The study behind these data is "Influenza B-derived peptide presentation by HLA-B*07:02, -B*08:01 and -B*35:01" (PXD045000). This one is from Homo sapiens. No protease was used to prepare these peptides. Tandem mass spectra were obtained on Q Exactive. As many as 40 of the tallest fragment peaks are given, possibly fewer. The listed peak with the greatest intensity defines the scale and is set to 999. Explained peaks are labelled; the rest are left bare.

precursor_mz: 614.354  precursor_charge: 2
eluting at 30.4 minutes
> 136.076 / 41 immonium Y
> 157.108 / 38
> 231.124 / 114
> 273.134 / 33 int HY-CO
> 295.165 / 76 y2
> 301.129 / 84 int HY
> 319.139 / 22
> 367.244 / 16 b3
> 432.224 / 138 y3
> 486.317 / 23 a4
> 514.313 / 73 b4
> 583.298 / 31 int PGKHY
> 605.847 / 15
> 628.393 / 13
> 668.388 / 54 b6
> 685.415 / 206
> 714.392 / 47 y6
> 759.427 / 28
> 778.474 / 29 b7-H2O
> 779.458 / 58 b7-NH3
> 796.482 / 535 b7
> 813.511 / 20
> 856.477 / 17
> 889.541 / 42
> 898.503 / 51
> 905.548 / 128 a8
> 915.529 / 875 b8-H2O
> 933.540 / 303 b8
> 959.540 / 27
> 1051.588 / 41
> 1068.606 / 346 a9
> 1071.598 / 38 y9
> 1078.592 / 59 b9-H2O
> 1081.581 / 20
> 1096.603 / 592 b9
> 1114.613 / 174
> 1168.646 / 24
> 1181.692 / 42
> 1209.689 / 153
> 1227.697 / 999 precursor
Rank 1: RPIFPGKHYL
Certainty: firm, 99%
Modified residues: none; Calculated monoisotopic mass: 1226.6924 Da; Share of listed intensity explained: 81%; Bonds covered: 7 of 9; Measured neutral mass: 1226.693 Da; Order not shown by the fragments: P2-I3, P5-G6